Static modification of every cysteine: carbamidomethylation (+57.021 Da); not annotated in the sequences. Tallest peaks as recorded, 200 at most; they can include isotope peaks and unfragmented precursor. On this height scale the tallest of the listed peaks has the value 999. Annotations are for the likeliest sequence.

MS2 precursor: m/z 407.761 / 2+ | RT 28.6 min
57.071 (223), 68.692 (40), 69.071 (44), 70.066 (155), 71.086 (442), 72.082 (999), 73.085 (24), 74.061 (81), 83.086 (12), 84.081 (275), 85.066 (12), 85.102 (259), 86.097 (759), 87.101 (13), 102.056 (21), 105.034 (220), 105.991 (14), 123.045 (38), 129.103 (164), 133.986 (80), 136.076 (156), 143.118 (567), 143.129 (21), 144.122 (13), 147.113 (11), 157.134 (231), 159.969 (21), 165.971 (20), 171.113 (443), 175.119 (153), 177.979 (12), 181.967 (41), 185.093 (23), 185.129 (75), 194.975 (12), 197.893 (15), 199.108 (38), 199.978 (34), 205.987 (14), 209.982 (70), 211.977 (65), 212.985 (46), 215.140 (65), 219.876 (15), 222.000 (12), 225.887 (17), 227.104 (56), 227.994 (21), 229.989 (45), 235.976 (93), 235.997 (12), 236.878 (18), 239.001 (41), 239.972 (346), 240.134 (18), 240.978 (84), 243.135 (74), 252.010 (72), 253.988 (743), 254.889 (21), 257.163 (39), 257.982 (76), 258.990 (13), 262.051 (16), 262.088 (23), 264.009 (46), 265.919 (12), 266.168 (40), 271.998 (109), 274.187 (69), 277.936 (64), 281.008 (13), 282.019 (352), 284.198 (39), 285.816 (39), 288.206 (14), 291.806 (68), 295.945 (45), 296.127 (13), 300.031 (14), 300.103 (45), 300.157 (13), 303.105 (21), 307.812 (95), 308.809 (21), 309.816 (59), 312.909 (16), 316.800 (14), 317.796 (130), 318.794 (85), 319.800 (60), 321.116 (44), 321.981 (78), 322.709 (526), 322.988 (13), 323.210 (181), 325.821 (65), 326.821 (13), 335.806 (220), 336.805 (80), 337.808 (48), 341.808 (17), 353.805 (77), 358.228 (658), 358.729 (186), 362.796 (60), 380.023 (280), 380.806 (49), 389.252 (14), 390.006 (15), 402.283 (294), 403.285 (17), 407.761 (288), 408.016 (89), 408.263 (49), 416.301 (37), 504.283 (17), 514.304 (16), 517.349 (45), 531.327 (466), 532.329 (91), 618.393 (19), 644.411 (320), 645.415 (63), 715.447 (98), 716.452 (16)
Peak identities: y1 175.119, y2 274.187, y3 402.283, y4 531.327, y4^2 266.168, y5 644.411, y5^2 322.709, y6 715.447, y6^2 358.228, b2 171.113, b3 284.198, y2-NH3 257.163, y4-NH3 514.304, a2 143.118, prec^2 407.761, int. AI-CO 157.134, int. AI 185.129, int. IE-CO 215.140, int. IE 243.135, immonium V 72.082, immonium K-NH3 84.081, immonium L/I 86.097, immonium E 102.056, immonium V isotope 73.085, immonium L/I isotope 87.101, a2 isotope 144.122, y5^2 isotope 323.210, y6^2 isotope 358.729, y3 isotope 403.285, prec^2 isotope 408.263, y4 isotope 532.329, y5 isotope 645.415, y6 isotope 716.452
Best hit: VAIEKVR
Assignment confidence: very high
Chemical formula: C36H67N11O10 | Intensity explained: 51% | Backbone bonds with an ion: 6 of 6 | Precursor neutral mass: 813.507 Da | Residues whose order the peaks leave open: none

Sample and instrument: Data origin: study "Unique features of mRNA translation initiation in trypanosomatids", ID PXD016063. The study covers Leishmania tarentolae and Trypanosoma cruzi strain CL Brener. The enzyme used for digestion was trypsin. What were the spectra measured on? Q Exactive.